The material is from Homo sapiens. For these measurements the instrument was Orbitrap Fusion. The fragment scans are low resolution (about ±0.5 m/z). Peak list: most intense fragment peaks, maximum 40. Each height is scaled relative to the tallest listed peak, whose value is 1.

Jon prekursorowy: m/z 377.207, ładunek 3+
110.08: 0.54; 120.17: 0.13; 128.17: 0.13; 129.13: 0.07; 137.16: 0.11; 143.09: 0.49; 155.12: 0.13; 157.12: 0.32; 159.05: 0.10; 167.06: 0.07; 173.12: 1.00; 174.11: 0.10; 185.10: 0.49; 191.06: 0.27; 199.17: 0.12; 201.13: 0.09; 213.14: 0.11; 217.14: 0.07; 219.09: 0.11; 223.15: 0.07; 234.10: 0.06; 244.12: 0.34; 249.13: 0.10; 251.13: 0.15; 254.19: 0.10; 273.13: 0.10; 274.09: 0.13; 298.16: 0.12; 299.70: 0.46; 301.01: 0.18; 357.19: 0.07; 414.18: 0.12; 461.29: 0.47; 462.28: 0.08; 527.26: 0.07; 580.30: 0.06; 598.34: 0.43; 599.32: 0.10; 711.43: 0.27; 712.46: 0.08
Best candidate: SLSMLHYIR(+10) (0.99)
Modified residues: a heavy SILAC label on R9
Theoretical neutral mass: 1128.5989 Da
Share of listed intensity explained: 52%
Cleavages seen: 6 of 8
Organism: Homo sapiens
Assigned peaks: 110.08 imm H | 167.06 y1-18 | 173.12 a2 | 185.10 y1 | 201.13 b2 | 298.16 y2 | 299.70 y4^2+ | 461.29 y3 | 462.28 y3 13C | 598.34 y4 | 599.32 y4 13C | 711.43 y5 | 712.46 y5 13C